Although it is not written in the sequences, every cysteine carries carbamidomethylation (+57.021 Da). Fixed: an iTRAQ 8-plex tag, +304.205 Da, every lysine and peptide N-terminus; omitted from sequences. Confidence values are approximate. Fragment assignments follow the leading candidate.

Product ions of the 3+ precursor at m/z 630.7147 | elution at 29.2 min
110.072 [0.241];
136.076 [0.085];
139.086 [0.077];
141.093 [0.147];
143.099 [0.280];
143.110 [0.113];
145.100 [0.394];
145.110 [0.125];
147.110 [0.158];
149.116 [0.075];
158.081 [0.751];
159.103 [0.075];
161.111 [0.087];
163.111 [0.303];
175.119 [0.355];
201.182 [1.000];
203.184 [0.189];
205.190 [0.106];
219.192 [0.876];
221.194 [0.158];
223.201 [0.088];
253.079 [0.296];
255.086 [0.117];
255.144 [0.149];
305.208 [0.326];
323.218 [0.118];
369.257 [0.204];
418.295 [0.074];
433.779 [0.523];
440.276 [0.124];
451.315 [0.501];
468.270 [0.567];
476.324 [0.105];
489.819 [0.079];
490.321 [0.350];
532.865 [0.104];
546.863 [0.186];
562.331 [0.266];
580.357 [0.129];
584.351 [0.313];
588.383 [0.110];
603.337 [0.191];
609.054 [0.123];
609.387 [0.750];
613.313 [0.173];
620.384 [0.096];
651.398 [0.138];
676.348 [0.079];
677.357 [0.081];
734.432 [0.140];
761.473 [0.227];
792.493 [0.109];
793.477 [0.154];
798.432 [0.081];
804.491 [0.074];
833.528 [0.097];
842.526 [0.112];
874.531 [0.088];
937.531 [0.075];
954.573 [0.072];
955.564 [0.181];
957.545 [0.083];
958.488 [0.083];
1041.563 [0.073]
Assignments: whole tag at 305.208 | b1^2+ at 369.257 | b2^2+ at 433.779 | y1 at 451.315 | b3^2+ at 490.321 | b4^2+ at 546.863 | y2 at 580.357 | precursor-CH4SO^3+ at 609.387 | b5^2+ at 620.384 | y3 at 651.398 | y4-CH4SO at 734.432 | y4 at 798.432
Candidates:
* KEIIM[+15.9949]AEK	0.90
Modified residues: oxidation on M5
Elemental formula: C63[13C]21H148N19[15N]3O23S
Calculated monoisotopic mass: 1889.1424 Da
Precursor error: -10.6 ppm
Bonds covered: 7 of 7

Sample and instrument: Source organism: Penaeus vannamei. Recorded for this sample: material: hepatopancreas; treatment: white spot syndrome virus infection; time: 12 h post infection. The digest was prepared with trypsin. Acquisition was done on Q Exactive HF.